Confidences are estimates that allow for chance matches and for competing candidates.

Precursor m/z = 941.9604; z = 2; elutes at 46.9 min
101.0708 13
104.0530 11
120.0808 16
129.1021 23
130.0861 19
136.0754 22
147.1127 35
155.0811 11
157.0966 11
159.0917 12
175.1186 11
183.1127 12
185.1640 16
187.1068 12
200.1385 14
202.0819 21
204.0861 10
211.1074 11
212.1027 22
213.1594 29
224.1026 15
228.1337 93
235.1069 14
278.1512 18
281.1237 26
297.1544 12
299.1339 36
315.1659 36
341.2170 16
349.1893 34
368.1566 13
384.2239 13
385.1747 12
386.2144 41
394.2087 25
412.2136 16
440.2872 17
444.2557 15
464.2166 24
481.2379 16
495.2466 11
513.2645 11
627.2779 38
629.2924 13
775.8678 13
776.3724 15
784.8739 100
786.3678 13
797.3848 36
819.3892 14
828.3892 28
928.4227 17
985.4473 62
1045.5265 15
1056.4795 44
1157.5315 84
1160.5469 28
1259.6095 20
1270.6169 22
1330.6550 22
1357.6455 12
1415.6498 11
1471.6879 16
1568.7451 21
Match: INSPGGSITAGMGIYDAMK
Conf.: secure
Elemental formula: C80H131N21O27S2
Calculated monoisotopic mass: 1881.8965 Da
Share of listed intensity explained: 71%
Bond coverage: 15 of 18
Measured neutral mass: 1881.906 Da
Peptide ends: one end was not made by the enzyme
Order taken from the database: I1-N2, G13-I14
Fragment ions:
m/z 104.0530: M immonium
m/z 129.1021: y1-H2O
m/z 130.0861: y1-NH3
m/z 136.0754: Y immonium
m/z 147.1127: y1
m/z 155.0811: int. PG
m/z 200.1385: a2
m/z 202.0819: int. NS
m/z 211.1074: b2-NH3
m/z 212.1027: int. PGG
m/z 228.1337: b2
m/z 278.1512: y2
m/z 281.1237: int. NSP-H2O
m/z 297.1544: b3-H2O
m/z 299.1339: int. NSP
m/z 315.1659: b3
m/z 349.1893: y3
m/z 384.2239: a4
m/z 394.2087: b4-H2O
m/z 412.2136: b4
m/z 464.2166: y4
m/z 513.2645: int. PGGSIT
m/z 627.2779: y5
m/z 775.8678: y16-H2O^2
m/z 776.3724: y16-H2O^2 isotope
m/z 784.8739: y16^2
m/z 797.3848: y7
m/z 819.3892: y17-H2O^2
m/z 828.3892: y17^2
m/z 928.4227: y8
m/z 985.4473: y9
m/z 1056.4795: y10
m/z 1157.5315: y11
m/z 1270.6169: y12
m/z 1357.6455: y13
m/z 1471.6879: y15
m/z 1568.7451: y16

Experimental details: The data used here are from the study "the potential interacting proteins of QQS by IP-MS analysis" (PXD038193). Sampled organism(s): Arabidopsis thaliana. Recorded for this sample: material: anthers; time: flower stage 12-15; genotype: QQS overexpression (35S:QQS-Flag); extract: anti-FLAG immunoprecipitation. Digestion: trypsin. Acquisition details: instrument LTQ, fragmentation HCD.